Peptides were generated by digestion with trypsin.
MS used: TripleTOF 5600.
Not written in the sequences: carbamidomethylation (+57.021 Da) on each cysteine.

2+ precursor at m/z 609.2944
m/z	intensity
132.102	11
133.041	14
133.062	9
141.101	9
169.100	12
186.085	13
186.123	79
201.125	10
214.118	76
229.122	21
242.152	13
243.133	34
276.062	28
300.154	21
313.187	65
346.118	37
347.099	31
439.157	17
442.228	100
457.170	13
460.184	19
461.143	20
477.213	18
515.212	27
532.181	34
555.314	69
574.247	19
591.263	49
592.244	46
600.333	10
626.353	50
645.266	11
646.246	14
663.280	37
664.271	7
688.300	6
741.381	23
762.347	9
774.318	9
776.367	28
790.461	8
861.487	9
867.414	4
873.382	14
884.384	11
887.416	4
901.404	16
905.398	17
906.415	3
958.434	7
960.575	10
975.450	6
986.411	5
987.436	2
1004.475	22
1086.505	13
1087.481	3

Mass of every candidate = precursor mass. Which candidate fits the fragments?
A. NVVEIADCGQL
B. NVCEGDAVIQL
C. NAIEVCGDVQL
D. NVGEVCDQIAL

Answer: A, NVVEIADCGQL. Matching the b and y ions to the spectrum gives 16 for A, 5 for B, 4 for C and 5 for D.

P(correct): 99%
Fragment assignments: [(132.102, "y1"), (186.123, "a2"), (214.118, "b2"), (242.152, "y2-H2O"), (243.133, "y2-NH3"), (300.154, "y3-NH3"), (313.187, "b3"), (346.118, "internal CGQ"), (442.228, "b4"), (460.184, "y4-NH3"), (461.143, "internal DCGQ"), (477.213, "y4"), (555.314, "b5"), (592.244, "y5"), (626.353, "b6"), (645.266, "y6-H2O"), (646.246, "y6-NH3"), (663.280, "y6"), (741.381, "b7"), (776.367, "y7"), (884.384, "b8-NH3"), (901.404, "b8"), (905.398, "y8"), (958.434, "b9"), (987.436, "y9-NH3"), (1004.475, "y9"), (1086.505, "b10")]